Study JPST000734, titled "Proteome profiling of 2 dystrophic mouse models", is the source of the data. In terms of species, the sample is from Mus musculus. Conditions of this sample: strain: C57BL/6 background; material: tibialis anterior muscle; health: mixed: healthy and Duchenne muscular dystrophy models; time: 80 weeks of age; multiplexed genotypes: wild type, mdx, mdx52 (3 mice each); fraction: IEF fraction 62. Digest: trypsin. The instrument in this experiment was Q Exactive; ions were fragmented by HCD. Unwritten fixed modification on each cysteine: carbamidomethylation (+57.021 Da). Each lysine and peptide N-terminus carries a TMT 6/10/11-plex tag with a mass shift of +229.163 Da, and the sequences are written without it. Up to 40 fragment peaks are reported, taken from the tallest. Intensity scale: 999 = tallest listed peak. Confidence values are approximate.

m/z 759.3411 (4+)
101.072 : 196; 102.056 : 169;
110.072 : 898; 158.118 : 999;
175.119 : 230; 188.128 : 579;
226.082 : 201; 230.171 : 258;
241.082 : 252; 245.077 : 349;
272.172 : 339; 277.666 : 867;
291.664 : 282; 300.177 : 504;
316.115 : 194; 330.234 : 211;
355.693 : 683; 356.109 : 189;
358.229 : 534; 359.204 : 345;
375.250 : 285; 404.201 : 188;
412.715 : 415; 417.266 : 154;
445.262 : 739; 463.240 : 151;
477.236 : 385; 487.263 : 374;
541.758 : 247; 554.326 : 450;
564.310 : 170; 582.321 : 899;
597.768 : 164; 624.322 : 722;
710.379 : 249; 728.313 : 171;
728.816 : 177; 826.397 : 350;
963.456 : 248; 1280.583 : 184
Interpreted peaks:
175.119	y1
272.172	y2
359.204	y3
487.263	y4
624.322	y5
826.397	y6
963.456	y7
1280.583	y10
358.229	b1
445.262	b2
582.321	b3
291.664	b3++
710.379	b4
355.693	b4++
412.715	b5++
477.236	b6++
541.758	b7++
728.313	b10++
564.310	b3-H2O
404.201	b5-NH3++
597.768	b8-NH3++
330.234	a1
417.266	a2
554.326	a3
245.077	int ED
316.115	int DEA
101.072	imm Q
102.056	imm E
110.072	imm H
230.171	cleaved tag
728.816	b10++ 13C
Interpretation: QSHQNEEEEDEAVSTEHW(ox)HQSPR
Assignment confidence: high, 90%
Other contenders: -
Elemental formula: C122[13C]4H185N38[15N]O49; Theoretical neutral mass: 3033.3288 Da; Precursor mass error: +2.1 ppm; Backbone bonds with an ion: 16 of 22; Protein: Histidine-rich calcium-binding protein (Hrc, Q9WVE4); Location: 389-411; Species: Mus musculus; Precursor neutral mass: 3033.335 Da; Order not shown by the fragments: E8-D10, E11-V13, S14-E16